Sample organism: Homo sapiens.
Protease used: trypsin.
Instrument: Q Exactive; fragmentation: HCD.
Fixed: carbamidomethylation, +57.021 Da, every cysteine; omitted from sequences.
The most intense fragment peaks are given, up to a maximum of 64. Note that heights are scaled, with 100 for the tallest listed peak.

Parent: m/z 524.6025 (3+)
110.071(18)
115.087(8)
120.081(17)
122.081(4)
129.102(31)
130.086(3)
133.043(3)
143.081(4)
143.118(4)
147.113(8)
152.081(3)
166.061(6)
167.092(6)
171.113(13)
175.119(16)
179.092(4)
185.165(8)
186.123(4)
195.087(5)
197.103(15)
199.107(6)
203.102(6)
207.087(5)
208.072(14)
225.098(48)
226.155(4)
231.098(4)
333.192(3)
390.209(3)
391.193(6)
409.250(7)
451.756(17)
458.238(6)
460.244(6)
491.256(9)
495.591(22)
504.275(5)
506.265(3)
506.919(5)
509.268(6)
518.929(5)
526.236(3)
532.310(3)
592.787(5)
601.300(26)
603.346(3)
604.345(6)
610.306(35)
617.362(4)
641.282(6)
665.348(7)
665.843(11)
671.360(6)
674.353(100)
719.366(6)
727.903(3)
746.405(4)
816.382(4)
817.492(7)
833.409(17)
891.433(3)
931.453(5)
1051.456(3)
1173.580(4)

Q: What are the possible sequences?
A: SHKW[Oxidation]DRELISER
How sure: high

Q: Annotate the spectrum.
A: Imm-H at 110.071, y1 at 175.119, a2 at 197.103, b2-H2O at 207.087, b2 at 225.098, y3 at 391.193, y7++ at 451.756, y11+++ at 495.591, y4 at 504.275, y8++ at 509.268, precursor-NH3+++ at 518.929, y9-H2O++ at 601.300, y9++ at 610.306, y5 at 617.362, y10-H2O++ at 665.348, y10-NH3++ at 665.843, y10++ at 674.353, y6 at 746.405